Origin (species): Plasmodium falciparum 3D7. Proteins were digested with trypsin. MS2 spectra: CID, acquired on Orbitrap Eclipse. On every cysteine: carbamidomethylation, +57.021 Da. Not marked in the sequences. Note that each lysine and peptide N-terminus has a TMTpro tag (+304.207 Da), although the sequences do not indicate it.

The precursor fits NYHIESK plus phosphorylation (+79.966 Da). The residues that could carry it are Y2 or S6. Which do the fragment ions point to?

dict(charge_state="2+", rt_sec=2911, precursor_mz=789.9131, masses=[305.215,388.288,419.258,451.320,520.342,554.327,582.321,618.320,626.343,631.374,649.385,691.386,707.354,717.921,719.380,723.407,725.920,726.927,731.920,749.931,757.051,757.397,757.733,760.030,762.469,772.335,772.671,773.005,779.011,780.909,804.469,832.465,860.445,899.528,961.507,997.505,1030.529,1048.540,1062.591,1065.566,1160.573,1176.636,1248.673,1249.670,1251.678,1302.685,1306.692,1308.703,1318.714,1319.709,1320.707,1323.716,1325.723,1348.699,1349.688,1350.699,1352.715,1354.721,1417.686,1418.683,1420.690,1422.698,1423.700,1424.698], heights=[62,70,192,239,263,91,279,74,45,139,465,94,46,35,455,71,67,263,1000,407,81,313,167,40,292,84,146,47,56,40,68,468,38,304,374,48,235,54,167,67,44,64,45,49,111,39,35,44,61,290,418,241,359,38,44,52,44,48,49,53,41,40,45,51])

Putting the modification on S6 matches b(3) at 719.380, b(4) at 832.465 and b(5) at 961.507; putting it on Y2 does not. Localized to S6: NYHIES[Phospho]K.

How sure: high, 99%
What each peak is: 305.22: cleaved tag, 419.26: b(1), 451.32: y(1), 520.34: y(2)-H3PO4, 554.33: a(2), 582.32: b(2), 618.32: y(2), 649.39: y(3)-H3PO4, 691.39: a(3), 719.38: b(3), 762.47: y(4)-H3PO4, 780.91: parent-H2O^2+, 804.47: a(4), 832.47: b(4), 860.45: y(4), 899.53: y(5)-H3PO4, 961.51: b(5), 997.51: y(5), 1030.53: b(6)-H3PO4, 1062.59: y(6)-H3PO4, 1160.57: y(6)